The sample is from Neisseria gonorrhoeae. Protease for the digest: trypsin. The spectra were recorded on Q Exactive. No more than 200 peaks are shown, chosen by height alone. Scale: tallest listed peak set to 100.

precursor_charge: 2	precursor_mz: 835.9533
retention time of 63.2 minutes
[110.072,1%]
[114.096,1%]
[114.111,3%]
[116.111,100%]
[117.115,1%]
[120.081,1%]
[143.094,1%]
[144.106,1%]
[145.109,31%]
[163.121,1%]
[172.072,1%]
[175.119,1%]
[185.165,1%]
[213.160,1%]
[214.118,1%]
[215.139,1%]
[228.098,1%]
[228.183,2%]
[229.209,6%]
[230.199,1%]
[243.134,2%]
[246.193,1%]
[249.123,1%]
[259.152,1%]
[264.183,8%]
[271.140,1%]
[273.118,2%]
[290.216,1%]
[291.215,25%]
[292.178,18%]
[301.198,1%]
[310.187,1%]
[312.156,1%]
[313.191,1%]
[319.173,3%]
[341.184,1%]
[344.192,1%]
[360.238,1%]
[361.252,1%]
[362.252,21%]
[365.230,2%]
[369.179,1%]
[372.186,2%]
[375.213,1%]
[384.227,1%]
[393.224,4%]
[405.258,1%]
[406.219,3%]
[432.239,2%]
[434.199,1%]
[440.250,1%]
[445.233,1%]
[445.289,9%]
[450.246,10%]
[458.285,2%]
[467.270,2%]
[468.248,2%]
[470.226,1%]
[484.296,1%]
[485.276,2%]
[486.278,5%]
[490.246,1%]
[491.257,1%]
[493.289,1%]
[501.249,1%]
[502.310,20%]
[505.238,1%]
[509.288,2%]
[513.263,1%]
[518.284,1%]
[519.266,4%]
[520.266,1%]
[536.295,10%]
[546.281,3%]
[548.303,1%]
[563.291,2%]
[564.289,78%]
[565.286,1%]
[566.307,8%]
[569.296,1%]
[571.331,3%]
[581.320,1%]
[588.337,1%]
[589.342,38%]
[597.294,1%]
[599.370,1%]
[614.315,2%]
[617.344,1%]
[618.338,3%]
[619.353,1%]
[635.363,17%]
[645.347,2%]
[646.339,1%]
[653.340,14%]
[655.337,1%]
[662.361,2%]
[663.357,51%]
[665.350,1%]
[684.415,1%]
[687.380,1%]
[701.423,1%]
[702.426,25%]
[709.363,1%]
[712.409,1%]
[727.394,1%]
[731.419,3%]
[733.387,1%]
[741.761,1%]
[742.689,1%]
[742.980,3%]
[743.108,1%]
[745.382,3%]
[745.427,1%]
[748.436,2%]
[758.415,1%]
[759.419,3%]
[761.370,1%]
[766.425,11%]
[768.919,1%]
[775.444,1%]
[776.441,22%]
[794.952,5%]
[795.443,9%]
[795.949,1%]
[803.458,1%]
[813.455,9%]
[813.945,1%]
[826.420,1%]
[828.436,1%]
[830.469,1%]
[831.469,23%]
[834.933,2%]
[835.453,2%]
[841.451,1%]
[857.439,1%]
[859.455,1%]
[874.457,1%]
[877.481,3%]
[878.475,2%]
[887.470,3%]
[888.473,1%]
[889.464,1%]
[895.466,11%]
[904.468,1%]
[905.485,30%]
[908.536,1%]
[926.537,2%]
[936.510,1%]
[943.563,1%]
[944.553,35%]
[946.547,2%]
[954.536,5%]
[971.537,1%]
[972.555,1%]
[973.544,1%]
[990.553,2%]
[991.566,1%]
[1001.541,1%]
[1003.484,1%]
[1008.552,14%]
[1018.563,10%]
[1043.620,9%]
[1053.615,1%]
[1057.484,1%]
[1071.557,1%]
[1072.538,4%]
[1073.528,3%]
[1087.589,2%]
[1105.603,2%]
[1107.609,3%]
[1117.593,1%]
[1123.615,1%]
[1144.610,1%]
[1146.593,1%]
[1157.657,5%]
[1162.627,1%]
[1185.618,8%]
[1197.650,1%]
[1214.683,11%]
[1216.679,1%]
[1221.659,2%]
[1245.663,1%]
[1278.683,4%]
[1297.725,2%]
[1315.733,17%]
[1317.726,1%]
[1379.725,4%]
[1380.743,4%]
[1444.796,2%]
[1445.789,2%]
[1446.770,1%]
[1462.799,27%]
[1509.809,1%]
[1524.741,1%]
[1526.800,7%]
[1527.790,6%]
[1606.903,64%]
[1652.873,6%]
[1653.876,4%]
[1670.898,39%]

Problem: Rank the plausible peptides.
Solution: [iTRAQ4plex]-FTGNVLEISGM[Oxidation]AK[iTRAQ4plex] (prob. 0.99)

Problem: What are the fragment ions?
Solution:
114.111  reporter ion
116.111  reporter ion
117.115  reporter ion
120.081  immonium F
145.109  whole tag
172.072  internal GN
185.165  internal VL-CO
213.160  internal VL
214.118  internal NV
215.139  internal LE-CO
243.134  internal LE
264.183  a1+
271.140  internal GNV
273.118  internal TGN
291.215  y1+
292.178  b1+
362.252  y2+
365.230  a2+
372.186  internal TGNV
375.213  b2-H2O+
384.227  internal GNVL
393.224  b2+
432.239  b3-H2O+
445.289  y3-CH4SO+
450.246  b3+
502.310  y4-CH4SO+
509.288  y3+
536.295  a4+
546.281  b4-H2O+
564.289  b4+
566.307  y4+
589.342  y5-CH4SO+
635.363  a5+
645.347  b5-H2O+
653.340  y5+
663.357  b5+
702.426  y6-CH4SO+
759.419  b6-NH3+
766.425  y6+
776.441  b6+
831.469  y7-CH4SO+
887.470  b7-H2O+
888.473  b7-H2O+ isotope
895.466  y7+
905.485  b7+
944.553  y8-CH4SO+
1001.541  b8-NH3+
1008.552  y8+
1018.563  b8+
1043.620  y9-CH4SO+
1087.589  b9-H2O+
1105.603  b9+
1107.609  y9+
1144.610  b10-H2O+
1157.657  y10-CH4SO+
1162.627  b10+
1214.683  y11-CH4SO+
1221.659  y10+
1245.663  b11-CH4SO+
1278.683  y11+
1315.733  y12-CH4SO+
1379.725  y12+
1670.898  prec+

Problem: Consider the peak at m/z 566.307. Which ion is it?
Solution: At m/z 566.307: y4+, corresponding to the last 4 residues (GMAK), charge 1+.

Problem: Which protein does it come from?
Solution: Major outer membrane protein P.IB (porB, P18195), residues 131 to 143; number of other genes with the same peptide: 33.

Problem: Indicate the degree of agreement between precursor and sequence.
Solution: The theoretical value, m/z 835.9549, yields a relative error of -1.9 ppm.